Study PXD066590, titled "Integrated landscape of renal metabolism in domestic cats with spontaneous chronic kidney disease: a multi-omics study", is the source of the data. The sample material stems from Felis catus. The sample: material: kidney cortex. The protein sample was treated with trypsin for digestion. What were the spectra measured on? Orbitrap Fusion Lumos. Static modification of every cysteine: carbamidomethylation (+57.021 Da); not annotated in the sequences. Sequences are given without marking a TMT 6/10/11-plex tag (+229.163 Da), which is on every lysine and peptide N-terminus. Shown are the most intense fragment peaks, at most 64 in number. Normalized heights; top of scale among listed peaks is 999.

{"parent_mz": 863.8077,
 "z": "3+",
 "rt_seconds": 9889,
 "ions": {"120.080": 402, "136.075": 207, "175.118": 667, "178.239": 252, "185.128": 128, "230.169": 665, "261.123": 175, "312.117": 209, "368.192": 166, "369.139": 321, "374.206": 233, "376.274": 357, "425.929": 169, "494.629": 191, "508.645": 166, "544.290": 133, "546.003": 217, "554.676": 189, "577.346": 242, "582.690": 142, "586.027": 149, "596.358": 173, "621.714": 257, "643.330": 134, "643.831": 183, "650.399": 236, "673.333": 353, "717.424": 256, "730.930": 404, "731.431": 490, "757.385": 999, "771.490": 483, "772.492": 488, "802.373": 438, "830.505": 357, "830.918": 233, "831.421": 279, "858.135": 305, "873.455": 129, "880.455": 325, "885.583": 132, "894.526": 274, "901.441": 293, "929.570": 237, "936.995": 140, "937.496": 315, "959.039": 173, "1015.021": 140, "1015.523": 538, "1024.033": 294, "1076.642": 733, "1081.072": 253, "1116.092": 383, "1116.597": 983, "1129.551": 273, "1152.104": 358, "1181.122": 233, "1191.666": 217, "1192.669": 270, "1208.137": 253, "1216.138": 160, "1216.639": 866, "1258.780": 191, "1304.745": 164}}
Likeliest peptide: EGQEEVLDRLDFVLSSLAALR (almost certain, 99%)
Modified residues: only the fixed ones; Elemental formula: C111[13C]4H190N29[15N]O37; Mass error: -0.0 ppm; Share of listed intensity explained: 61%; Protein's organism: Felis catus; Order not fixed by the main ion series: E1-Q3, L7-D8, L17-A18, A19-L20
What each peak is:
- 175.118: y1
- 717.424: y7
- 830.505: y8
- 929.570: y9
- 1076.642: y10
- 1191.666: y11
- 1304.745: y12
- 730.930: y13²⁺
- 894.526: y16²⁺
- 959.039: y17²⁺
- 544.290: b3
- 673.333: b4
- 802.373: b5
- 901.441: b6
- 1129.551: b8
- 643.330: b9²⁺
- 757.385: b11²⁺
- 830.918: b12²⁺
- 880.455: b13²⁺
- 936.995: b14²⁺
- 1024.033: b16²⁺
- 1116.092: b18²⁺
- 1208.137: b20²⁺
- 1015.021: b16-H2O²⁺
- 1015.523: b16-NH3²⁺
- 858.135: prec-NH3³⁺
- 185.128: LA internal
- 120.080: imm. F
- 230.169: cleaved tag
- 643.831: b9²⁺ iso1
- 731.431: y13²⁺ iso1
- 831.421: b12²⁺ iso1
- 1116.597: b18²⁺ iso1
- 1192.669: y11 iso1